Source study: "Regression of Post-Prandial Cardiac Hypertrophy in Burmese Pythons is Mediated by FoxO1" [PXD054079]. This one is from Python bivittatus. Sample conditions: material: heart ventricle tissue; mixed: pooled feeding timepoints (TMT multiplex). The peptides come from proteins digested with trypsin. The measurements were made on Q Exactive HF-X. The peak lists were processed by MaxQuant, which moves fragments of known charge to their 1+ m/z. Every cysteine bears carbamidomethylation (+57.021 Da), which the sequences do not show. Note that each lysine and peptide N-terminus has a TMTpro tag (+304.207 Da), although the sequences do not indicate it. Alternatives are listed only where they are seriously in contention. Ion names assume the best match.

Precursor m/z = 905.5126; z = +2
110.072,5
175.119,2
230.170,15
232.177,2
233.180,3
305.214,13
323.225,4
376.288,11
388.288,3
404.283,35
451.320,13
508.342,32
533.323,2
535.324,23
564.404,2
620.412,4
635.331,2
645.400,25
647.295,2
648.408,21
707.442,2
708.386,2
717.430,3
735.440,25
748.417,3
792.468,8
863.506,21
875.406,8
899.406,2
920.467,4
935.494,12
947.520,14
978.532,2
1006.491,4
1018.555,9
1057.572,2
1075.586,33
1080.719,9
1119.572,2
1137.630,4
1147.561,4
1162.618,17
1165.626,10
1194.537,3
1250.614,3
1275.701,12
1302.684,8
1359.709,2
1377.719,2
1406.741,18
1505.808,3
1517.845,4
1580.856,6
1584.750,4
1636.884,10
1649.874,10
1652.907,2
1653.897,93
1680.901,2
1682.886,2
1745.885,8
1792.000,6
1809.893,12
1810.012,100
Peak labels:
451.320,y1
508.342,y2
645.400,y3
792.468,y4
863.506,y5
978.532,y6
1075.586,y7
1162.618,y8
1275.701,y9
1406.741,y10
404.283,b1
535.324,b2
648.408,b3
735.440,b4
947.520,b6
1018.555,b7
1165.626,b8
1302.684,b9
1359.709,b10
1057.572,y7-H2O
717.430,b4-H2O
376.288,a1
620.412,a3
707.442,a4
1137.630,a8
1810.012,precursor
110.072,Imm-H
305.214,tag ion
Assignment: VMLSPDAFHGK (prob. 0.99)
Modified residues: only the fixed ones
Calculated monoisotopic mass: 1809.0104 Da
Precursor mass error: +0.1 ppm
Share of listed intensity explained: 65%
Bond coverage: 10 of 10
Organism: Python bivittatus
Neutral mass: 1809.011 Da
Residues whose order the peaks leave open: none